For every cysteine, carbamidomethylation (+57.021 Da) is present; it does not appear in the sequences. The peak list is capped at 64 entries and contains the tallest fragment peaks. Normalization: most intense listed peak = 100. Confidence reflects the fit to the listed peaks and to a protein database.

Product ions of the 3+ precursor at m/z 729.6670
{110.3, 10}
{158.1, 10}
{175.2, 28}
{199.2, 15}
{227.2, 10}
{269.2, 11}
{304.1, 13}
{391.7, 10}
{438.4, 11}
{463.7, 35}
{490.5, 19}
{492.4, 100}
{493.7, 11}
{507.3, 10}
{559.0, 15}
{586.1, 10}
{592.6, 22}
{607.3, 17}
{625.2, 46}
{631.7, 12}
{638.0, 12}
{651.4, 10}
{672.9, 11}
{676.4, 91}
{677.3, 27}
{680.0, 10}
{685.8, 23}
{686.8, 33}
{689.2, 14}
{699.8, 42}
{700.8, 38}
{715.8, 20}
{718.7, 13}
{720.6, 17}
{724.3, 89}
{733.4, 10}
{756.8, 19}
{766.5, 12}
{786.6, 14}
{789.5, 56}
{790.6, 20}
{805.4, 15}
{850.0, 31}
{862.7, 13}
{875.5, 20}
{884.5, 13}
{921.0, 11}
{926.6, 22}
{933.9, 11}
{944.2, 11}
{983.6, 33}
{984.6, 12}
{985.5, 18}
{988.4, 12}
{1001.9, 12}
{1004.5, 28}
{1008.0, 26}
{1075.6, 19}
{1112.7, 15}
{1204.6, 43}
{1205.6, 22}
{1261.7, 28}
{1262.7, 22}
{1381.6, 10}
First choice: NAERFDAAEAEGHLGEWER
Estimated probability: 99%
Modifications: none
Molecular formula: C93H135N29O33
Theoretical neutral mass: 2185.9777 Da
Precursor error: +0.7 ppm
Residues whose order the peaks leave open: N1-A2, R4-D6, G15-E16
Annotation:
175.2	y1+
304.1	y2+
438.4	b8++ or y11+++
463.7	y7++
490.5	y3+
492.4	y8++
592.6	y10++
625.2	y16+++
631.7	b12++
676.4	y5+
677.3	y5+ iso1
699.8	b13++
733.4	b6+
756.8	b14++
789.5	y6+
790.6	y6+ iso1
875.5	b8+
926.6	y7+
983.6	y8+
984.6	y8+ iso1
1001.9	y17++
1004.5	b9+
1075.6	b10+
1112.7	y9+
1204.6	b11+
1205.6	b11+ iso1
1261.7	b12+
1262.7	b12+ iso1

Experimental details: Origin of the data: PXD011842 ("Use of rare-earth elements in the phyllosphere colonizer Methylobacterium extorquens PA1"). This one is from Methylorubrum extorquens PA1. Recorded for this sample: strain: PA1; material: bacterial cells. Digestion enzyme: trypsin. Spectra were acquired by HCD fragmentation; the instrument was Orbitrap Fusion. MS2 resolution: low (0.5 m/z tolerance).